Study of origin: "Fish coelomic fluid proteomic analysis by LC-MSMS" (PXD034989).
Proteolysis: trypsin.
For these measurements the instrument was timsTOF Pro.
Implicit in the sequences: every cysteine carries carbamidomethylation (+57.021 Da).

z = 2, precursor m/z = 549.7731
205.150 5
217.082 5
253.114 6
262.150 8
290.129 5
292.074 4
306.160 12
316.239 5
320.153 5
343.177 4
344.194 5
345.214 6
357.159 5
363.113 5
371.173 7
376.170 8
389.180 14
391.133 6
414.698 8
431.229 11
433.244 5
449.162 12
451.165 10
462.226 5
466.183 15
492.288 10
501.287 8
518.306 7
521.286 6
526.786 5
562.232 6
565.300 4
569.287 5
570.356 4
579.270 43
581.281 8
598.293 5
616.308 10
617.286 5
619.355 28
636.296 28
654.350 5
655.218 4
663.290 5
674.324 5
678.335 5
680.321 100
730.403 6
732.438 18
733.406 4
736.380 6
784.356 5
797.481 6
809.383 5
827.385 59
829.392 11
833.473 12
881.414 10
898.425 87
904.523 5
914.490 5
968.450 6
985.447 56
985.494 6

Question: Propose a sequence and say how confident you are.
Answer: LSAFTLCMR
Match confidence: almost certain

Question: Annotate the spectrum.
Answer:
| m/z | ion |
|---|---|
| 292.074 | int CM |
| 306.160 | y(2) |
| 433.244 | int AFTL |
| 449.162 | y(3)-NH3 |
| 466.183 | y(3) |
| 579.270 | y(4) |
| 663.290 | y(5)-NH3 |
| 680.321 | y(5) |
| 809.383 | y(6)-H2O |
| 827.385 | y(6) |
| 881.414 | y(7)-NH3 |
| 898.425 | y(7) |
| 968.450 | y(8)-NH3 |
| 985.447 | y(8) |

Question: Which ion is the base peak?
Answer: The ion observed at m/z 680.321 is y(5). It represents the last 5 residues (TLCMR), charge 1+.